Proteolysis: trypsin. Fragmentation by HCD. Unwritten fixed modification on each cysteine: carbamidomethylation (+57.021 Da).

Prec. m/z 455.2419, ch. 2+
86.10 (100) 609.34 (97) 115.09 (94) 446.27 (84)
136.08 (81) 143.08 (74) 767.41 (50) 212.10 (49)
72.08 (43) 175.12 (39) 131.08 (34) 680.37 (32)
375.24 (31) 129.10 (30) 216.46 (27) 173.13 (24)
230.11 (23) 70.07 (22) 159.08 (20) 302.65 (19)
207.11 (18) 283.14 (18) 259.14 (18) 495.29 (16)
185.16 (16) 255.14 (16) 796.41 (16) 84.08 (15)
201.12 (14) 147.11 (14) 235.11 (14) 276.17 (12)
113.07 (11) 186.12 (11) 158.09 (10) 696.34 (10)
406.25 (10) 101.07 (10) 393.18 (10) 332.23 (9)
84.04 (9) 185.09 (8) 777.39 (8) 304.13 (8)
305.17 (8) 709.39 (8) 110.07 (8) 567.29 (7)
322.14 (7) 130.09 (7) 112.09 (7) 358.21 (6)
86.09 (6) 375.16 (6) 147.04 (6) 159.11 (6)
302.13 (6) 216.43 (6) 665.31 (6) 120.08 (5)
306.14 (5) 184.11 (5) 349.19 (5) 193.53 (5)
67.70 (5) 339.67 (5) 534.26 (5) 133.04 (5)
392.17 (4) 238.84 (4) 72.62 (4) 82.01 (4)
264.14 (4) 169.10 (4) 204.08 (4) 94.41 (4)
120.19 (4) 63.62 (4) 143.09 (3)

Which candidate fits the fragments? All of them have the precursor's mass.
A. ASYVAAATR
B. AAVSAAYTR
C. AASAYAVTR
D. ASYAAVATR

Candidate C, AASAYAVTR. Matched ions (b and y): 4 for A, 4 for B, 10 for C and 6 for D.

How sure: confident
Assigned peaks: imm(V) = 72.08, imm(R-NH3) = 112.09, a2+ = 115.09, AS-CO internal = 131.08, imm(Y) = 136.08, b2+ = 143.08, y1-NH3+ = 158.09, AS internal = 159.08, y1+ = 175.12, AY-CO internal = 207.11, b3-H2O+ = 212.10, b3+ = 230.11, AY internal = 235.11, y2-NH3+ = 259.14, y2+ = 276.17, b4-H2O+ = 283.14, SAY-H2O internal = 304.13, y5++ = 305.17, AYA internal = 306.14, SAY internal = 322.14, y3-NH3+ = 358.21, y3+ = 375.24, ASAY internal = 393.18, y4+ = 446.27, y5+ = 609.34, y6+ = 680.37, y7+ = 767.41
Probable second peptide in the scan: LSVDYGKK, charge 2, m/z 455.26; its peaks: y1+ = 147.11, b2+ = 201.12, y3+ = 332.23, y4+ = 495.29, y6+ = 709.39, y7+ = 796.41